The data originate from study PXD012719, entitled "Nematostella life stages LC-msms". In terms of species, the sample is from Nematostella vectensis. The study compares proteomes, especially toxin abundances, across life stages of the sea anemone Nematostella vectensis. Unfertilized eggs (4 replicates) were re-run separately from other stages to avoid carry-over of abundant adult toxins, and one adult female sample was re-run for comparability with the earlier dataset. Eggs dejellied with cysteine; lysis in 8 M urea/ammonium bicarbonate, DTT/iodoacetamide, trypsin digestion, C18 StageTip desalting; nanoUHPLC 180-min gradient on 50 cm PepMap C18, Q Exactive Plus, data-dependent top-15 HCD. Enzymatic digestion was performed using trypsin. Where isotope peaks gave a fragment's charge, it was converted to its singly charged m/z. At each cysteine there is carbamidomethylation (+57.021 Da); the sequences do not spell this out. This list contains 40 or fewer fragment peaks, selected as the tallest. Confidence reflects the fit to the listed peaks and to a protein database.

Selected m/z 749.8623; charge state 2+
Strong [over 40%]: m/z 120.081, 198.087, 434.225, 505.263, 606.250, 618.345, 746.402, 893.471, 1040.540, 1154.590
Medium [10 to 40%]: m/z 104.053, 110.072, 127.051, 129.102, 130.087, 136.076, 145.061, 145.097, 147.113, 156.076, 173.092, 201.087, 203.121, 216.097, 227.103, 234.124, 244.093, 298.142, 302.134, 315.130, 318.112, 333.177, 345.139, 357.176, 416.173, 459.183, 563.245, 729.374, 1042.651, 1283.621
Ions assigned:
147.113 → y1
333.177 → y3
434.225 → y4
505.263 → y5
618.345 → y6
746.402 → y7
893.471 → y8
1040.540 → y9
1154.590 → y10
1283.621 → y11
145.061 → b1
216.097 → b2
345.139 → b3
459.183 → b4
606.250 → b5
129.102 → y1-H2O
130.087 → y1-NH3
729.374 → y7-NH3
198.087 → b2-H2O
145.097 → internal AT-CO
173.092 → internal AT
201.087 → internal AE
244.093 → internal EN
315.130 → internal AEN
120.081 → imm(F)
Candidates:
* (carb)-TAENFFQLATGEK [0.90]
Calculated mass: 1497.7100 Da
Cleavages seen: 11 of 12
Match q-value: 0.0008
Protein: Peptidyl-prolyl cis-trans isomerase (NEMVEDRAFT_v1g191841, A7SNV5)
Location: 55-67
Species: Nematostella vectensis
Precursor neutral mass: 1497.710 Da
Order not shown by the fragments: G11-E12